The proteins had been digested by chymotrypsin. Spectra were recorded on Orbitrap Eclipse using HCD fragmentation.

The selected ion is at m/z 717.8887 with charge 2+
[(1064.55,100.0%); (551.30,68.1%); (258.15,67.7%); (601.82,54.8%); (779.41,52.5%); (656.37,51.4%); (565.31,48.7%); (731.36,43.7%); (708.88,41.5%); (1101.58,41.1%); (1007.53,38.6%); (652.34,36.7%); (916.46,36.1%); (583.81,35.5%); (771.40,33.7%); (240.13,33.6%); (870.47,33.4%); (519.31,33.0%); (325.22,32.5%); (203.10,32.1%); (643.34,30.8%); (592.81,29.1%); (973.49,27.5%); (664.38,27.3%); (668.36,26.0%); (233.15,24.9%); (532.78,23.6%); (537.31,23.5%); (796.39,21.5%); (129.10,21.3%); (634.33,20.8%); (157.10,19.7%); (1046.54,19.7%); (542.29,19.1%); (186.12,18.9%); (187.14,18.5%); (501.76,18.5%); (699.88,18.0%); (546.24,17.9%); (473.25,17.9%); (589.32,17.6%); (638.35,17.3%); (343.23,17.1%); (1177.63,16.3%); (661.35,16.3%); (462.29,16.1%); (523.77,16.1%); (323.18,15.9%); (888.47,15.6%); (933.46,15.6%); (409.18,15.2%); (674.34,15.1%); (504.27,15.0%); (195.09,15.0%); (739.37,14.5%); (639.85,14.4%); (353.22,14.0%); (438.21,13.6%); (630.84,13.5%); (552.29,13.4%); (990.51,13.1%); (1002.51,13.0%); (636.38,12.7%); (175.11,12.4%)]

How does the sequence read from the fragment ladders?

The neutral mass calculated from the precursor m/z 717.8887 and charge 2+ is 1433.763 Da.

y ions, from the C-terminus, starting at water plus a proton (19.018):
y2 233.15: +214.13 = a gap that could be L/I + T
y4 462.29: +229.14 = a gap that could be K + T
y5 519.31: +57.02 = G
y6 656.37: +137.06 = H
y7 771.40: +115.03 = D
y8 870.47: +99.07 = V
y9 1007.53: +137.06 = H
y10 1064.55: +57.02 = G
y11 1177.63: +113.08 = L/I
What remains between the final y ion and the whole peptide (MH+)? 257.14 = a gap that could be E + K, or R + T

Reading the b ions from the N-terminus, with a proton (1.007) as the start:
b ion 157.10: +156.09 = a gap that could be R, or G + V
b ion 258.15: +101.05 = T
b ion 565.31: +307.16 = an unassigned stretch
b ion 664.38: +99.07 = V
b ion 779.41: +115.03 = D
b ion 916.46: +137.05 = H
b ion 973.49: +57.03 = G
b ion 1101.58: +128.09 = K
Going from the last b ion to the whole peptide (MH+ minus water): 315.18 = an unassigned stretch

From b 1101.58, y 233.15 and the neutral mass: 101.05 = T

Partial sequence: <gap 156.09>TLGHVDHGKT<gap 214.13>. L = Leu or Ile.

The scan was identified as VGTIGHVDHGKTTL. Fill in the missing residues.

VG accounts for the 156.09 gap (calc. 156.090).
TL accounts for the 214.13 gap (calc. 214.132).
Whole peptide: calculated 1433.763 Da, measured 1433.763.

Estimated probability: 99%
Peaks accounted for:
  129.10 a2
  157.10 b2
  175.11 int(TT-CO)
  186.12 int(GK)
  195.09 int(GH)
  203.10 int(TT)
  233.15 y2
  240.13 b3-H2O
  258.15 b3
  323.18 int(HGK)
  353.22 b4-H2O
  409.18 int(GHVD)
  438.21 int(DHGK)
  462.29 y4
  504.27 y9^2
  519.31 y5
  523.77 y10-H2O^2
  532.78 y10^2
  542.29 b11-H2O^2
  551.30 b11^2
  565.31 b6
  589.32 y11^2
  592.81 b12-H2O^2
  601.82 b12^2
  630.84 y12-H2O^2
  636.38 a7
  639.85 y12^2
  643.34 b13-H2O^2
  652.34 b13^2
  656.37 y6
  664.38 b7
  668.36 y13^2
  708.88 p-H2O^2
  771.40 y7
  779.41 b8
  870.47 y8
  888.47 a9
  916.46 b9
  973.49 b10
  1007.53 y9
  1046.54 y10-H2O
  1064.55 y10
  1101.58 b11
  1177.63 y11